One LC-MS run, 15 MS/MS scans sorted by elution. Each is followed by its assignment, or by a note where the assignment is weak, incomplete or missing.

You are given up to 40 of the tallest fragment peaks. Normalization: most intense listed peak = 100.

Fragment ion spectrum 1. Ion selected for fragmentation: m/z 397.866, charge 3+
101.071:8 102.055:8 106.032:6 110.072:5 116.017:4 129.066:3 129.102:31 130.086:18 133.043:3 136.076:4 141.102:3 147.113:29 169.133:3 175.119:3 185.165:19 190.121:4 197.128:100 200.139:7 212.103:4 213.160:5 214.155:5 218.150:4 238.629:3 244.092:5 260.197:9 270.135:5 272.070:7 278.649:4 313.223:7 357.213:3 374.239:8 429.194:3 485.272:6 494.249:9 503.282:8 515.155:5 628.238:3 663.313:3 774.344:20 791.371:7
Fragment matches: {"101.071": "imm. Q", "102.055": "imm. E", "129.102": "a1+", "130.086": "y1-NH3+", "133.043": "imm. C(cam)", "147.113": "y1+", "260.197": "y2+", "357.213": "y3-NH3+", "374.239": "y3+", "485.272": "y4-H2O+", "503.282": "y4+", "663.313": "y5+", "774.344": "y6-NH3+", "791.371": "y6+"}
Top hit: (cam)-VLMQC(cam)ENIK
How sure: moderate, 70%

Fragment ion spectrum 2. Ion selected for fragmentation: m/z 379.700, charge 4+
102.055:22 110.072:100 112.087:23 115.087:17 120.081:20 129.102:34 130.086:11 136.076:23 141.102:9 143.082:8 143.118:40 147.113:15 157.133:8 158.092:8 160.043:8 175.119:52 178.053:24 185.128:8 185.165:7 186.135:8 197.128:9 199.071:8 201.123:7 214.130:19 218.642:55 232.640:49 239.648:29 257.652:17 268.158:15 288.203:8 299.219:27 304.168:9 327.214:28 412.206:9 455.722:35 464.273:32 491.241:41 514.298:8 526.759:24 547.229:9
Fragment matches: {"102.055": "imm. E", "110.072": "imm. H", "112.087": "imm. R-NH3", "115.087": "AA-CO internal", "120.081": "imm. F", "143.082": "AA internal", "158.092": "y1-NH3+", "175.119": "y1+", "186.135": "a1+", "214.130": "b1+", "232.640": "b3++", "239.648": "y3++", "268.158": "b4++", "299.219": "a2+", "304.168": "y4++", "327.214": "b2+", "412.206": "y6++", "455.722": "y7++", "464.273": "b3+", "491.241": "y8++", "526.759": "y9++"}
Top hit: (cam)-RIHAASSEEFRR
How sure: moderate, 80%
Alternative assignments: RIH(cam)AASSEEFRR [very low, 5%]
Too few site-determining ions to place the modification firmly.

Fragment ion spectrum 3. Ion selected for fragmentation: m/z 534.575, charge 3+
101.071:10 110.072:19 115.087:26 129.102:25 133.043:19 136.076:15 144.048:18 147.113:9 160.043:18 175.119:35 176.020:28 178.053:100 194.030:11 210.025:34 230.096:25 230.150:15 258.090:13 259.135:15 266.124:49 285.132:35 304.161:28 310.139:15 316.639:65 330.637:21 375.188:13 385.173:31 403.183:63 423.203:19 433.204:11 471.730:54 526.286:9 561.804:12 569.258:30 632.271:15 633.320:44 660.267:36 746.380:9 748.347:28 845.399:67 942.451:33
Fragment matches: {"101.071": "a1+", "110.072": "imm. H", "133.043": "imm. C(cam)", "175.119": "y1+", "230.096": "PC(cam)-CO internal", "258.090": "PC(cam) internal", "266.124": "b2+", "304.161": "y2+", "310.139": "PPD internal", "330.637": "b5++", "375.188": "a3+", "385.173": "b3-H2O+", "403.183": "b3+", "423.203": "y7++", "433.204": "y3+", "471.730": "y8++", "632.271": "a5+", "633.320": "y5+", "660.267": "b5+", "748.347": "y6+", "845.399": "y7+", "942.451": "y8+"}
Top hit: (cam)-AHHPC(cam)PPDSIEER
How sure: low, 50%
Alternative assignments: AH(cam)HPC(cam)PPDSIEER [very low, 25%]
Too few site-determining ions to place the modification firmly.

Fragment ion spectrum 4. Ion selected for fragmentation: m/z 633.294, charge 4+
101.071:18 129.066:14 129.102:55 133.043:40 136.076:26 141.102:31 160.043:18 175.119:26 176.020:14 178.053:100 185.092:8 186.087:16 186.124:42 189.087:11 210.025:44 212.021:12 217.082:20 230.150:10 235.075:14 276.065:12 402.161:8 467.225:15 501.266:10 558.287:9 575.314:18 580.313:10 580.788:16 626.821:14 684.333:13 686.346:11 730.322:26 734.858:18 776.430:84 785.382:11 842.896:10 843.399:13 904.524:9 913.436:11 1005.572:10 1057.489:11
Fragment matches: {"101.071": "imm. Q", "133.043": "imm. C(cam)", "136.076": "imm. Y", "175.119": "y1+", "186.124": "b1+", "402.161": "SEGQ internal", "467.225": "y3+", "501.266": "b4+", "558.287": "b5+", "580.313": "y4+", "626.821": "y10++", "684.333": "y11++", "686.346": "b6+", "734.858": "y12++", "776.430": "y6+", "785.382": "y13++", "842.896": "y14++", "843.399": "y14++ isotope", "904.524": "y7+", "1005.572": "y8+"}
Top hit: (cam)-KVSEGQC(cam)DTTDSC(cam)TKPVIYER
How sure: low, 60%
Alternative assignments: K(cam)VSEGQC(cam)DTTDSC(cam)TKPVIYER [very low, 10%]; KVSE(cam)GQC(cam)DTTDSC(cam)TKPVIYER [very low, 10%]
Too few site-determining ions to place the modification firmly.

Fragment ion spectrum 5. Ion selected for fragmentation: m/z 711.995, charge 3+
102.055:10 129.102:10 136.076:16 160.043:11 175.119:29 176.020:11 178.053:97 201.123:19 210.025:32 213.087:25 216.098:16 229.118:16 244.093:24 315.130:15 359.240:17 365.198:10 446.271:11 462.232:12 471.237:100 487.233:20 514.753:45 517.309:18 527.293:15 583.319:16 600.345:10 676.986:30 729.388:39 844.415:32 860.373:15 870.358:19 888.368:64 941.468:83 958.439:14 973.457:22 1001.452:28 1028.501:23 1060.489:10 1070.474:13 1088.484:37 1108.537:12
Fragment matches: nothing assigned
Top hit: none found

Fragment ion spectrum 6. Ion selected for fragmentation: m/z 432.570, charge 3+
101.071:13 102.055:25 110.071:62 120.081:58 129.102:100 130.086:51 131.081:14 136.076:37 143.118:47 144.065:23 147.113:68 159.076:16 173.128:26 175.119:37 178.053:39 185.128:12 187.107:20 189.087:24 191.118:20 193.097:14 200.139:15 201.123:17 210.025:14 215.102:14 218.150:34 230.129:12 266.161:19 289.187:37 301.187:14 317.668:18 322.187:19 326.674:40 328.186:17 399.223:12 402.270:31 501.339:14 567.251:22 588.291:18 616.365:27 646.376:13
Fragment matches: {"102.055": "imm. E", "110.071": "imm. H", "129.102": "y1-H2O+", "130.086": "y1-NH3+", "147.113": "y1+", "200.139": "y2-H2O+", "201.123": "y2-NH3+", "218.150": "y2+", "266.161": "b2+", "289.187": "y3+", "328.186": "IDV internal", "399.223": "DVLA internal", "402.270": "y4+", "501.339": "y5+", "567.251": "b5+", "616.365": "y6+"}
Top hit: HKN(deam)GEIDVLAAK
How sure: high, 95%
Modified residues: deamidation on N3
Calculated mass: 1294.6881 Da
Bond coverage: 8 of 11
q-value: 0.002

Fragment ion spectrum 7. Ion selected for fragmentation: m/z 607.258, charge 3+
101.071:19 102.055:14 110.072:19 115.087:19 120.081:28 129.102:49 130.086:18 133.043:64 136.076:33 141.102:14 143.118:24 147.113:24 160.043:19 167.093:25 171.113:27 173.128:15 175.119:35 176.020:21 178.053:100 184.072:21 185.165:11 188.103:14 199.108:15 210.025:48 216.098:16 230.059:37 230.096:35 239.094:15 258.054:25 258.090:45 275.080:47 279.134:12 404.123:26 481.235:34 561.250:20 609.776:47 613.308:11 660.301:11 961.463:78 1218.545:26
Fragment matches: {"101.071": "imm. Q", "102.055": "imm. E", "110.072": "imm. H", "120.081": "imm. F", "133.043": "a1+", "136.076": "imm. Y", "171.113": "PT-CO internal", "175.119": "y1+", "199.108": "PT internal", "230.096": "PC(cam)-CO internal", "258.054": "b2-NH3+", "258.090": "PC(cam) internal", "275.080": "b2+", "404.123": "b3+", "481.235": "y7++", "561.250": "y8++", "609.776": "y9++", "613.308": "y4+", "660.301": "y10++", "961.463": "y7+", "1218.545": "y9+"}
Top hit: C(cam)NEPTPC(cam)PGH(cam)QYFR
How sure: moderate, 70%

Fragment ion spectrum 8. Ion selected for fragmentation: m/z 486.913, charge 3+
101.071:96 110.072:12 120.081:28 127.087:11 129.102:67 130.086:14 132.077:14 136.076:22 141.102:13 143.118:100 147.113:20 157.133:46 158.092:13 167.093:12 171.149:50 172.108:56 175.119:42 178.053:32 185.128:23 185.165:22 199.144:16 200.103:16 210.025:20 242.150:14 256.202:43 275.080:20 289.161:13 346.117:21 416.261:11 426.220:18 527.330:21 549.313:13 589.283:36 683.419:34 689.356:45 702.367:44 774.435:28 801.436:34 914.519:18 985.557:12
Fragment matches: {"101.071": "a1+", "110.072": "imm. H", "136.076": "imm. Y", "158.092": "y1-NH3+", "172.108": "a2+", "175.119": "y1+", "200.103": "b2+", "289.161": "y2+", "346.117": "ANC(cam) internal", "426.220": "y3+", "589.283": "y4+", "702.367": "y5+", "801.436": "y6+", "914.519": "y7+", "985.557": "y8+"}
Top hit: (cam)-AANC(cam)ALVIYHNR
How sure: moderate, 70%

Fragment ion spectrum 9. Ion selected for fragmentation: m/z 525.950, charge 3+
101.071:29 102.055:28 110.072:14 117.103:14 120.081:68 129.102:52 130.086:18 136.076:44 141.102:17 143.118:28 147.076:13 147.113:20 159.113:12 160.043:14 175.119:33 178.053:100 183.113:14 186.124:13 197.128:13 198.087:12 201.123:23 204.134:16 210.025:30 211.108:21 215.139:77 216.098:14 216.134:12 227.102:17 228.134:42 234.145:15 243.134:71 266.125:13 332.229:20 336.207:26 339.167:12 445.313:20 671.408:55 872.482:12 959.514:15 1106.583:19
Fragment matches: {"101.071": "imm. Q", "102.055": "imm. E", "120.081": "imm. F", "129.102": "y1-H2O+", "130.086": "y1-NH3+", "147.113": "y1+", "215.139": "a2+", "243.134": "b2+", "332.229": "y2+", "336.207": "y5++", "445.313": "y3+", "671.408": "y5+", "872.482": "y7+", "959.514": "y8+", "1106.583": "y9+"}
Top hit: IEVQFSSNPELK(cam)K
How sure: moderate, 75%

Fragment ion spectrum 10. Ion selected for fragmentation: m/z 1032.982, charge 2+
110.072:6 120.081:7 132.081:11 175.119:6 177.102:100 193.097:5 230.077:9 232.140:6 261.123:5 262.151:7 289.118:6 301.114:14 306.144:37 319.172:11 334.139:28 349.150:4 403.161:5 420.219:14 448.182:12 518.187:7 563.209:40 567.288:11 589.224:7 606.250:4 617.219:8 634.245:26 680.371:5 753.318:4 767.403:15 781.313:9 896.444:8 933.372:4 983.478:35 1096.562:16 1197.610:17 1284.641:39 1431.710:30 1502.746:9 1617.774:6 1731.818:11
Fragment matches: {"120.081": "imm. F", "175.119": "y1+", "177.102": "a1+", "230.077": "ND internal", "232.140": "y2+", "301.114": "NDA internal", "306.144": "a2+", "319.172": "y3+", "334.139": "b2+", "420.219": "y4+", "448.182": "b3+", "563.209": "b4+", "567.288": "y5+", "606.250": "a5+", "617.219": "b5-NH3+", "634.245": "b5+", "680.371": "y6+", "753.318": "a6+", "767.403": "y7+", "781.313": "b6+", "896.444": "y8+", "983.478": "y9+", "1096.562": "y10+", "1197.610": "y11+", "1284.641": "y12+", "1431.710": "y13+", "1502.746": "y14+", "1617.774": "y15+", "1731.818": "y16+"}
Top hit: (cam)-FENDAFSTISESLFTSGR
How sure: moderate, 70%

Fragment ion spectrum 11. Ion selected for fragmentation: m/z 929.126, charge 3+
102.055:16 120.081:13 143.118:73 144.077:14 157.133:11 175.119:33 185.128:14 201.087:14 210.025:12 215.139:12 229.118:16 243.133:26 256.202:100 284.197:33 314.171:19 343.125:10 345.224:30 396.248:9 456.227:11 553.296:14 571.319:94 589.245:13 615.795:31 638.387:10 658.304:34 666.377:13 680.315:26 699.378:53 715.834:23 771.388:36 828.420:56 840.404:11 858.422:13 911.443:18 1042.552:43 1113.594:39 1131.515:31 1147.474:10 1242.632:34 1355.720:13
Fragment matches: {"102.055": "imm. E", "143.118": "a1+", "157.133": "AL-CO internal", "175.119": "y1+", "185.128": "AL internal", "201.087": "EA internal", "215.139": "LT internal", "229.118": "DI internal", "243.133": "LE internal", "256.202": "a2+", "284.197": "b2+", "314.171": "EAL internal", "345.224": "y3+", "571.319": "y5+", "658.304": "b6+", "699.378": "y6+", "771.388": "b7+", "828.420": "y7+", "840.404": "b8-H2O+", "858.422": "b8+", "911.443": "b9-H2O+", "1042.552": "y9+", "1113.594": "y10+", "1131.515": "b11+", "1242.632": "y11+", "1355.720": "y12+"}
Top hit: (cam)-LIGSDDISASDVEALEALTEQPEGLR
How sure: low, 50%

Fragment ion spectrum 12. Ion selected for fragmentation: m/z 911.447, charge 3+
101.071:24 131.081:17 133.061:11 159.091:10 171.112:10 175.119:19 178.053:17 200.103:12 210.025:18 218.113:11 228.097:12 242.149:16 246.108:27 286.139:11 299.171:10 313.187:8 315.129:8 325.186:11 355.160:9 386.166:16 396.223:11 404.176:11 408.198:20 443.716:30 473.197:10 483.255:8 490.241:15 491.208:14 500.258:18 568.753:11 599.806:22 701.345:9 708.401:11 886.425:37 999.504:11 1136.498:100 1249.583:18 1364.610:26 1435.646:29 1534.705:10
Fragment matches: {"101.071": "imm. Q", "131.081": "a1+", "159.091": "imm. W", "171.112": "AV internal", "175.119": "y1+", "200.103": "QA internal", "218.113": "a2+", "228.097": "b2-H2O+", "242.149": "LQ internal", "246.108": "b2+", "286.139": "VAD internal", "299.171": "INA internal", "313.187": "ALQ internal", "315.129": "b3-H2O+", "325.186": "PIN internal", "355.160": "PEQ internal", "386.166": "b4-H2O+", "396.223": "PINA internal", "404.176": "b4+", "473.197": "b5-H2O+", "490.241": "y3+", "491.208": "b5+", "568.753": "y8++", "701.345": "b7+", "886.425": "b9+", "999.504": "b10+", "1136.498": "y8+", "1249.583": "y9+", "1364.610": "y10+", "1435.646": "y11+", "1534.705": "y12+"}
Top hit: (cam)-TSSASPINALQAVADLPEQYEWER
How sure: moderate, 65%

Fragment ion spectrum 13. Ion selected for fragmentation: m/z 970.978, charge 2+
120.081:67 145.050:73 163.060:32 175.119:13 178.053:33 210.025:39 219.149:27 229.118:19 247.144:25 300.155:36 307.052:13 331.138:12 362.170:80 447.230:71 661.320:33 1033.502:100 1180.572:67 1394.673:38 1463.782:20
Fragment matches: {"120.081": "imm. F", "175.119": "y1+", "219.149": "a2+", "229.118": "DL internal", "247.144": "b2+", "300.155": "DLA internal", "362.170": "b3+", "447.230": "y5+", "661.320": "b6+", "1033.502": "y10+", "1180.572": "y11+", "1394.673": "y13+"}
Top hit: FVDLADVFPQFVDGGTGR via the M+1 peak
How sure: high, 90%
Modified residues: none
Calculated mass: 1938.9476 Da
Bond coverage: 8 of 17
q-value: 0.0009

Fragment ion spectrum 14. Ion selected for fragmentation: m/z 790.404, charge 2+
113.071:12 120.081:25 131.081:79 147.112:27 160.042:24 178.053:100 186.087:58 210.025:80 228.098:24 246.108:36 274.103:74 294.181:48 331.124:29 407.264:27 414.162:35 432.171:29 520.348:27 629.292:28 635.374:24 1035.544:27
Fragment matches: {"120.081": "imm. F", "131.081": "a1+", "147.112": "y1+", "246.108": "a2+", "274.103": "b2+", "294.181": "y2+", "331.124": "b3+", "407.264": "y3+", "414.162": "b4-H2O+", "432.171": "b4+", "520.348": "y4+", "635.374": "y5+", "1035.544": "y8+"}
Top hit: (cam)-TDGTLDVWDLLFK
How sure: moderate, 70%

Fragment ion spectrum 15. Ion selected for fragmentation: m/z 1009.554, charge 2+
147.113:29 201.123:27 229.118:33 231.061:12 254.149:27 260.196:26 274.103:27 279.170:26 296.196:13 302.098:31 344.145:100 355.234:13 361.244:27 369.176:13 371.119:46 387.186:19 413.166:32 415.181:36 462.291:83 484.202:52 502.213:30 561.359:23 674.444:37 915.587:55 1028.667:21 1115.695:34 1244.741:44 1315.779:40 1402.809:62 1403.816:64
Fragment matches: {"147.113": "y1+", "201.123": "a2+", "229.118": "b2+", "231.061": "DD internal", "260.196": "y2+", "274.103": "DAS internal", "302.098": "DDA internal", "344.145": "b3+", "355.234": "LLQ internal", "361.244": "y3+", "387.186": "a4+", "415.181": "b4+", "462.291": "y4+", "484.202": "b5-H2O+", "502.213": "b5+", "561.359": "y5+", "674.444": "y6+", "915.587": "y8+", "1028.667": "y9+", "1115.695": "y10+", "1244.741": "y11+", "1315.779": "y12+", "1402.809": "y13+", "1403.816": "y13+ isotope"}
Top hit: LDDASLSAESLLQLVTTLK via the M+1 peak
How sure: very high, 99%
Modified residues: none
Calculated mass: 2016.0991 Da
Bond coverage: 16 of 18
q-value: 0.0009

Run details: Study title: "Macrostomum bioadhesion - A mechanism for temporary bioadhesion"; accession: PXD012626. The sample was obtained from Macrostomum lignano. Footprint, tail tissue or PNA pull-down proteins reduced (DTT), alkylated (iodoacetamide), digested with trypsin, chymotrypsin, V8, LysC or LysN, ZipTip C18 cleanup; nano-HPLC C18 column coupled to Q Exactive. Conditions of this sample: strain: DV1; material: adhesive footprints. Digestion enzyme: trypsin. The peptide ions were fragmented by HCD; the mass spectrometer was Q Exactive.